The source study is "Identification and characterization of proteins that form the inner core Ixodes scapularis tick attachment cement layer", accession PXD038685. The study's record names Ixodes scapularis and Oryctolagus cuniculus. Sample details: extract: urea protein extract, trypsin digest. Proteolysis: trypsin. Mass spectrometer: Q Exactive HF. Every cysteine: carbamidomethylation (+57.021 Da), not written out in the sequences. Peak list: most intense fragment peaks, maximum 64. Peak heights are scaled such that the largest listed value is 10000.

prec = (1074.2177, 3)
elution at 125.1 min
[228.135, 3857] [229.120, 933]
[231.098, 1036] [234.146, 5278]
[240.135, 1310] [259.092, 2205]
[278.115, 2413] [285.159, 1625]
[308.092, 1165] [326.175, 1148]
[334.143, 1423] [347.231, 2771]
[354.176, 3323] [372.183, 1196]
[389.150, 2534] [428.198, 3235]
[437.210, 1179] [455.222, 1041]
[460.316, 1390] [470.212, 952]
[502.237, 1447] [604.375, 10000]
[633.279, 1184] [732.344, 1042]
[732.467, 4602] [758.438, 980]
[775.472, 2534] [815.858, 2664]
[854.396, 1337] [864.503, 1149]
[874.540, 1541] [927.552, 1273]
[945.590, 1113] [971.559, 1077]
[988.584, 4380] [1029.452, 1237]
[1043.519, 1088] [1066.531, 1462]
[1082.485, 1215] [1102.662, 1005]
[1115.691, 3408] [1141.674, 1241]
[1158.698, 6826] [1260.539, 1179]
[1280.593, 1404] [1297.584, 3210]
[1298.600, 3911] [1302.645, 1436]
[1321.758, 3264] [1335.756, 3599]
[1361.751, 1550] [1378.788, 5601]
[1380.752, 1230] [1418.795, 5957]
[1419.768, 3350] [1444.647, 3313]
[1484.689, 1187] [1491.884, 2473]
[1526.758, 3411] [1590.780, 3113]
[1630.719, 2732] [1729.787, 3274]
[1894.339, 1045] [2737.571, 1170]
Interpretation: EELTEFDRNYFGEVLGYGLNVK(+43.01)GSLLSK (90%)
Theoretical neutral mass: 3219.6088 Da
Matched intensity: 54%
Bonds covered: 16 of 27
Residues whose order the peaks leave open: T4-Y10, G12-E13, G18-L19, G23-S24, S27-K28
What each peak is:
228.135  int. LN
229.120  int. EV
231.098  a2
234.146  y2
259.092  b2
278.115  int. NY
285.159  int. GLN
334.143  int. FGE
347.231  y3
372.183  b3
455.222  b4-18
460.316  y4
604.375  y6
758.438  y7-17
775.472  y7
815.858  b13^2
874.540  y8
971.559  y9-17
988.584  y9
1141.674  y11-17
1158.698  y11
1297.584  b10
1321.758  y12
1361.751  y13-17
1378.788  y13
1444.647  b11
1491.884  y14
1630.719  b13
1729.787  b14